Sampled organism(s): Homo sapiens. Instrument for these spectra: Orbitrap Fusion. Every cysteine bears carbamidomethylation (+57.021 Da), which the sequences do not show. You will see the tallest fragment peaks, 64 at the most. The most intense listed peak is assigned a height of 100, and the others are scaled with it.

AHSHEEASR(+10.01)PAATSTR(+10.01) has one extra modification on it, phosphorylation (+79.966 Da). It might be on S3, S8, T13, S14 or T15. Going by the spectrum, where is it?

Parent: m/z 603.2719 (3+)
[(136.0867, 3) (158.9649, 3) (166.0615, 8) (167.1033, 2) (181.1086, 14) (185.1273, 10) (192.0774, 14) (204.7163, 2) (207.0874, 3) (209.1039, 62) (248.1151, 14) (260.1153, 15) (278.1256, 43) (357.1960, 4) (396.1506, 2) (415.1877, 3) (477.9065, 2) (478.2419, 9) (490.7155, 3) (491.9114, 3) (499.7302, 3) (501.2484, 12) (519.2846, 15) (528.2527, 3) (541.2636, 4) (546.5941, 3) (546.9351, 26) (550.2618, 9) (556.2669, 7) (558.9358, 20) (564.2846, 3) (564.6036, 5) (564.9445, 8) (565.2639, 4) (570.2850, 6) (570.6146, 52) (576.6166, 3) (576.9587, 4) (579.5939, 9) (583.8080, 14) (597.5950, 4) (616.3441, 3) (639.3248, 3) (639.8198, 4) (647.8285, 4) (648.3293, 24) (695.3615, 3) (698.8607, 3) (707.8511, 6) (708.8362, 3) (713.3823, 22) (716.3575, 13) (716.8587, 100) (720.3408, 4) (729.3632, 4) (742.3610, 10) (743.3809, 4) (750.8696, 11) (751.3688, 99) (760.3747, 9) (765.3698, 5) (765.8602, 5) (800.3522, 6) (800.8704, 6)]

A fit to y10^2+ at 519.2846, y12^2+ at 648.3293 and y13^2+ at 716.8587 is obtained with S3 and not with S8. The assignment to S3 agrees with y12^2+ at 648.3293, y7 at 713.3823 and y13^2+ at 716.8587, while the assignment to T13 does not. Placement on S3 fits y12^2+ at 648.3293, y7 at 713.3823 and y13^2+ at 716.8587; placement on S14 does not. S3 is the site: AHS(+79.97)HEEASR(+10.01)PAATSTR(+10.01).

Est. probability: 99%
Annotated peaks: 181.1086 a2; 185.1273 y1; 209.1039 b2; 278.1256 b3-H3PO4; 357.1960 y7^2+; 396.1506 int. HEE; 415.1877 b4-H3PO4; 478.2419 y13^3+; 519.2846 y10^2+; 570.6146 p-H3PO4^3+; 579.5939 y15^3+; 583.8080 y11^2+; 597.5950 p-NH3^3+; 639.3248 y12-H2O^2+; 639.8198 y12-NH3^2+; 648.3293 y12^2+; 707.8511 y13-H2O^2+; 713.3823 y7; 716.8587 y13^2+; 751.3688 y14-H3PO4^2+; 800.3522 y14^2+